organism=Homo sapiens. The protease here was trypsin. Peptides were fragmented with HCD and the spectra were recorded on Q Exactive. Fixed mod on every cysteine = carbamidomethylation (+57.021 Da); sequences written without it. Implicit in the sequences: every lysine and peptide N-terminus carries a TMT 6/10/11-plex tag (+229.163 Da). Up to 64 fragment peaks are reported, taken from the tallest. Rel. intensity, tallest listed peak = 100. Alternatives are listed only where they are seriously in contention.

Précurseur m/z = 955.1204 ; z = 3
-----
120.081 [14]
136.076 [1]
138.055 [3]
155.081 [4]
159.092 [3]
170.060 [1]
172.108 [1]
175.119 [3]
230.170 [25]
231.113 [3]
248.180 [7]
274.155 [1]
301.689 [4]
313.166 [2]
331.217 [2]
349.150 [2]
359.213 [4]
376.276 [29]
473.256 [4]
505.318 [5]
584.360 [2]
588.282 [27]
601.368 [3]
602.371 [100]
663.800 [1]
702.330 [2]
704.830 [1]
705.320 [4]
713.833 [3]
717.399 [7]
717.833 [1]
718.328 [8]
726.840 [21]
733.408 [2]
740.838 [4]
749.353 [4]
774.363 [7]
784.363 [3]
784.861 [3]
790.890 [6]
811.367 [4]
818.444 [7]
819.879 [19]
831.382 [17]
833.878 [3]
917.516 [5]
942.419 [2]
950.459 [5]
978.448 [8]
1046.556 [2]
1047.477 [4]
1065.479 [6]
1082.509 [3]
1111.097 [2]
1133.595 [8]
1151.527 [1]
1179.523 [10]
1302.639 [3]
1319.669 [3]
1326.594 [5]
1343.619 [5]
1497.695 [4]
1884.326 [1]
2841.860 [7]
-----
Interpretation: ENDWGFSNFM[+15.9949]AWSEVTDPEK [probable, 90%]
PTMs: oxidation on M10 | Chemical formula: C123[13C]8H185N27[15N]2O41S | Calculated monoisotopic mass: 2862.3213 Da | Share of listed intensity explained: 69% | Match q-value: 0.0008 | Source protein: Ubiquitin carboxyl-terminal hydrolase 7 (USP7, Q93009) | Position in protein: 162-181 | Species: Homo sapiens | Precursor neutral mass: 2862.339 Da | Stretches of unproven order: M10-A11
What each peak is:
376.276	y1
505.318	y2
602.371	y3
301.689	y3 2+
717.399	y4
818.444	y5
917.516	y6
1046.556	y7
1133.595	y8
1319.669	y9
359.213	b1
473.256	b2
588.282	b3
774.363	b4
831.382	b5
978.448	b6
1065.479	b7
1179.523	b8
1326.594	b9
584.360	y3-H2O
1302.639	y9-NH3
1047.477	b7-H2O
331.217	a1
950.459	a6
1151.527	a8
349.150	internal FSN
120.081	immonium F
159.092	immonium W
230.170	whole tag